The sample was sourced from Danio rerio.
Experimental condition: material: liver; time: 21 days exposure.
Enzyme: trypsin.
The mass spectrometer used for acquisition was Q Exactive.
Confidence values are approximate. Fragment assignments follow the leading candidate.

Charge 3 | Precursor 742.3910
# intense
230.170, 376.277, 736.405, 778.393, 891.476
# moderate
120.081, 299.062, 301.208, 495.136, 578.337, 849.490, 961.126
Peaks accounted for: 376.277 (y1), 578.337 (y3), 736.405 (y5), 849.490 (y6), 301.208 (b1), 778.393 (b5), 891.476 (b6), 120.081 (Imm-F), 230.170 (tag ion)
Match: [TMT6plex]-ATFNDILDQEIGTSDK[TMT6plex]
Confidence: very likely
Chemical formula: C91[13C]8H159N21[15N]2O34
Theoretical neutral mass: 2224.1629 Da
Bond coverage: 7 of 15
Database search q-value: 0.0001
Source protein: Apolipoprotein Bb, tandem duplicate 1 isoform X1 (apobb.1, A0A8M2B7H0)
Location: 1160-1175
Precursor neutral mass: 2224.151 Da
Order taken from the database: T2-D5, L7-E10, G12-T13, S14-D15